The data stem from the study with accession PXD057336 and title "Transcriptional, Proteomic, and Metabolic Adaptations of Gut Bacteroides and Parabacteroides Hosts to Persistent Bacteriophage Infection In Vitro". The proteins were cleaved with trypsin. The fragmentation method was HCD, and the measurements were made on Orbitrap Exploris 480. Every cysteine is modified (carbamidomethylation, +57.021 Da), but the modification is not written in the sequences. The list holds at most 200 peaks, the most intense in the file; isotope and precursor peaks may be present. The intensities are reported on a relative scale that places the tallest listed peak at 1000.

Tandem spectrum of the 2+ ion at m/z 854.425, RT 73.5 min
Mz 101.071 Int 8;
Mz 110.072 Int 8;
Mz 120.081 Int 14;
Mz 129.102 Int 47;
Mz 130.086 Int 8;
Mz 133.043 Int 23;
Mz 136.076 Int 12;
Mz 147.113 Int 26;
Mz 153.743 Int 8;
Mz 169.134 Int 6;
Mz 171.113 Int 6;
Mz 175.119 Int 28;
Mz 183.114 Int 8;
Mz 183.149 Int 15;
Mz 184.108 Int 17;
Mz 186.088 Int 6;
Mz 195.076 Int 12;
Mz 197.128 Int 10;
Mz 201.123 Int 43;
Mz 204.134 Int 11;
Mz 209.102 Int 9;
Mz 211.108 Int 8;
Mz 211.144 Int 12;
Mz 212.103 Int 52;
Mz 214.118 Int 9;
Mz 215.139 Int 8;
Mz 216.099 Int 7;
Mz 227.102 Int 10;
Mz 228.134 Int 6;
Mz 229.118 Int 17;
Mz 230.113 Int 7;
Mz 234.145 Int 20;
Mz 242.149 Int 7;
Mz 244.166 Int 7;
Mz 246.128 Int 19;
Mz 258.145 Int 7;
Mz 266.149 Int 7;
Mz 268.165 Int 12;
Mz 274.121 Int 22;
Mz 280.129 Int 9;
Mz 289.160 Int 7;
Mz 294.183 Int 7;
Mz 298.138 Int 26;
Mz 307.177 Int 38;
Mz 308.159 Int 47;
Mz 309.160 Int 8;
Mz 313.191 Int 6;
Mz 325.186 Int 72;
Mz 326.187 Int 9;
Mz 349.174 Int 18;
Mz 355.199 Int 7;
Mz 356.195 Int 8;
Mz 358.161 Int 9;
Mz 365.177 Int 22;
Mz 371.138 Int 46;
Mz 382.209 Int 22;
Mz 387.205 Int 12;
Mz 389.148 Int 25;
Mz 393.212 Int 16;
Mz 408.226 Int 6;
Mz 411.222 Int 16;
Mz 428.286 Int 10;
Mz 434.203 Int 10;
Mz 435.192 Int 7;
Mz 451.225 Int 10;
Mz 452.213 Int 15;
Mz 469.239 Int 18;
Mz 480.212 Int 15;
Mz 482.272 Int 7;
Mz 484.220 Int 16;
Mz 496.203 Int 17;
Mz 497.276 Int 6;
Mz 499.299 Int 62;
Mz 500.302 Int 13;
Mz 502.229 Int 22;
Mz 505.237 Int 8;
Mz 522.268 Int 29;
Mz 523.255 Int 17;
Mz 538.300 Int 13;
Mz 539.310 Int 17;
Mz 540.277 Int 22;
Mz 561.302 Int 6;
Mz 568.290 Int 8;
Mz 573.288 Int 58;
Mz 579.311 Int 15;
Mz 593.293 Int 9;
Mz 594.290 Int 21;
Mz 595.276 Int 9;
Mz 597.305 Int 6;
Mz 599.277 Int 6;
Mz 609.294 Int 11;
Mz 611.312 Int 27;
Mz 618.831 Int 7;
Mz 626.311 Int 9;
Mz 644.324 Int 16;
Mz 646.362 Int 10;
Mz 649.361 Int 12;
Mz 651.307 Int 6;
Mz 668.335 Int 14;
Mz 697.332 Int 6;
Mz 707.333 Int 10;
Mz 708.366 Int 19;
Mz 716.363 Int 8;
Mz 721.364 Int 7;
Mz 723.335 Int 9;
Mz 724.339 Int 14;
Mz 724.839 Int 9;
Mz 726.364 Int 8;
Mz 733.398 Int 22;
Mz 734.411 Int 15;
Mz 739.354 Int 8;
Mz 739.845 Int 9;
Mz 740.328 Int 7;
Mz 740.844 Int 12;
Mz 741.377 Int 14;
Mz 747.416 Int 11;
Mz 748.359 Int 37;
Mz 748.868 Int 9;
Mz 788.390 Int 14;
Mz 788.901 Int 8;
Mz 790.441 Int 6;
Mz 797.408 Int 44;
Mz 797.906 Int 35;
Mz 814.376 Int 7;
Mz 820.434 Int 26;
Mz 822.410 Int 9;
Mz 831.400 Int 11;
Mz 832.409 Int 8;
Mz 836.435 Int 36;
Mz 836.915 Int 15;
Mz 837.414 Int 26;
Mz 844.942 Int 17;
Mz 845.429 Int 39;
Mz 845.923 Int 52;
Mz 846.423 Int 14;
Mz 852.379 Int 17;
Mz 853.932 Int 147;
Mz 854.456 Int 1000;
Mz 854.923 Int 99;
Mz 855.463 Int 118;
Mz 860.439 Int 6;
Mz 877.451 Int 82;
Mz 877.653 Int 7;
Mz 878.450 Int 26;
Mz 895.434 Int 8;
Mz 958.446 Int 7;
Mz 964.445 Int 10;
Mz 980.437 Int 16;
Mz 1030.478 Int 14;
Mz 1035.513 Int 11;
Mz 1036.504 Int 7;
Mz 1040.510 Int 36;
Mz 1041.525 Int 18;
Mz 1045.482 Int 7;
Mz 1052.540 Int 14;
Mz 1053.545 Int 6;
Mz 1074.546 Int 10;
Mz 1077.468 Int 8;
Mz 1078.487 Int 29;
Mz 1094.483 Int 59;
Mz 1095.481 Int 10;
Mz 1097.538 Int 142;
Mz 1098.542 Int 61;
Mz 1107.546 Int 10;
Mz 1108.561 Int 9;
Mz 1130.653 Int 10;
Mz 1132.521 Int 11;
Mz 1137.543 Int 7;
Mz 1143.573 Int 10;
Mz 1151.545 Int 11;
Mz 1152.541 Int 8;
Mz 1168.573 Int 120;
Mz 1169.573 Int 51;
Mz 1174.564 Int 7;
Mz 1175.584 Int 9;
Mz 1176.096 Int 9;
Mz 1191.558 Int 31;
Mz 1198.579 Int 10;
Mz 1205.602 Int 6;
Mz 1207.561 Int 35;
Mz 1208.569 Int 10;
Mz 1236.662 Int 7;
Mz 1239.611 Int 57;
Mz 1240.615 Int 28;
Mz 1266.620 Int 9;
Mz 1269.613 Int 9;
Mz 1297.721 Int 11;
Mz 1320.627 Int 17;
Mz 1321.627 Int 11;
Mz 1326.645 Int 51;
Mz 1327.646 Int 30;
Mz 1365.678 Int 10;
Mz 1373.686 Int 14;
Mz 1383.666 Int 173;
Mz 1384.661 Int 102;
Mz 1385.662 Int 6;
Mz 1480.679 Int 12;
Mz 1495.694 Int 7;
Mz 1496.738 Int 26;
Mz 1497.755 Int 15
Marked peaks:
120.081	imm. F
136.076	imm. Y
171.113	int LG
175.119	y1
183.149	int PL-CO
184.108	a2
195.076	b2-NH3
211.144	int PL
212.103	b2
216.099	int GSA
228.134	int LN
230.113	int SAA
258.145	int LGS
268.165	int PLG
289.160	y2
307.177	b3-H2O
308.159	b3-NH3
309.160	b3-NH3 iso1
325.186	b3
326.187	b3 iso1
355.199	int PLGS
365.177	b4-NH3
382.209	b4
451.225	b5-H2O
452.213	b5-NH3
469.239	b5
482.272	y4-NH3
499.299	y4
500.302	y4 iso1
522.268	b6-H2O
523.255	b6-NH3
540.277	b6
594.290	b7-NH3
611.312	b7
646.362	y5
651.307	b8-NH3
668.335	b8
733.398	y6
788.390	y16-H2O^2+
797.408	y16^2+
797.906	y16^2+ iso1
814.376	b9-NH3
820.434	y7
831.400	b9
832.409	b9 iso1
877.451	y8
878.450	y8 iso1
1040.510	y9
1097.538	y10
1098.542	y10 iso1
1151.545	y11-NH3
1152.541	y11-NH3 iso1
1168.573	y11
1169.573	y11 iso1
1239.611	y12
1240.615	y12 iso1
1326.645	y13
1327.646	y13 iso1
1383.666	y14
1384.661	y14 iso1
1385.662	y14 iso2
1496.738	y15
Assignment: NPLGSAAGYGSSFPLNR 99%
PTMs: none
Elemental formula: C75H114N22O24
Explained intensity: 37%
Order not fixed by the main ion series: P14-L15
Further peaks fit a co-eluting peptide: EVCLLNQENIM(ox)DSK (2+, m/z 854.90): y1 147.113, b2 229.118, y2 234.145, y3 349.174, b3 389.148, y4 496.203, b4 502.229, y5 609.294, y6 723.335, y7 852.379, y8 980.437, y9 1094.483, y10 1207.561, y12 1480.679